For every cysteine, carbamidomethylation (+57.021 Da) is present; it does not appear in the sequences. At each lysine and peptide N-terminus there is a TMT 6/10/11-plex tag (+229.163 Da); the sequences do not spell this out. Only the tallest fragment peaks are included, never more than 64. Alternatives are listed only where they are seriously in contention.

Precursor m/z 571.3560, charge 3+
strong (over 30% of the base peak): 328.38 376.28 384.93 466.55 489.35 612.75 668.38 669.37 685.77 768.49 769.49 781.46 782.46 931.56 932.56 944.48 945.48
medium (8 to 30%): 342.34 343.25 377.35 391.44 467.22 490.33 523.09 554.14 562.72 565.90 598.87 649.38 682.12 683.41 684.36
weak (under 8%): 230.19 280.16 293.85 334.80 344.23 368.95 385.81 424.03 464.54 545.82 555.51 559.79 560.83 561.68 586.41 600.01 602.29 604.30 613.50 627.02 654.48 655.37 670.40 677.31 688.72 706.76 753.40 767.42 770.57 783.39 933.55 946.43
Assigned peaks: [(376.28, "y1 +K"), (489.35, "y2 +L"), (586.41, "y3 +P"), (328.38, "y4^2 +S[Dehydrated]"), (768.49, "y5 +I"), (384.93, "y5^2"), (931.56, "y6 +Y"), (466.55, "y6^2"), (523.09, "y7^2 +I"), (685.77, "y11^2"), (343.25, "b1 +I"), (668.38, "b5"), (781.46, "b6 +I"), (391.44, "b6^2"), (944.48, "b7 +Y"), (612.75, "b10^2 +IS[Dehydrated]P"), (490.33, "y2 M+1")]
Putative IDs: {"IPGGNIYIS[Dehydrated]PLK": "highly likely, 90%"}
Mods: dehydration on S9
Formula: C76[13C]8H136N16[15N]2O19
Precursor error: +1.4 ppm
Explained intensity: 56%
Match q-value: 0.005
Protein match: Retinoblastoma-associated protein (RB1, P06400)
Location: 799-810
Precursor neutral mass: 1711.046 Da
Residues the ladder does not order: P2-N5

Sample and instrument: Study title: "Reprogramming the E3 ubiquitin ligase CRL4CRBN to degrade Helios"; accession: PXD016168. The sample is from Homo sapiens. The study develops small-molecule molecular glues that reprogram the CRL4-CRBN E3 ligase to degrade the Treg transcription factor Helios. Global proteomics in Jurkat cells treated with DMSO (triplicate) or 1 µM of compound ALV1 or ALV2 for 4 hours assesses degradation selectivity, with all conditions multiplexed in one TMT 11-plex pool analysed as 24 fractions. Recorded for this sample: run type: fraction series; strain: Jurkat; material: cells; health: T-cell acute lymphoblastic leukemia cell line; time: 4 hours; tmt channels: vehicle (DMSO) x3, ALV1 1 µM, ALV2 1 µM; fraction: 2. Peptides were produced with trypsin as the protease. The instrument was Orbitrap Fusion Lumos, and the fragmentation method was CID. Fragments were measured at unit resolution, so match them within 0.5 m/z.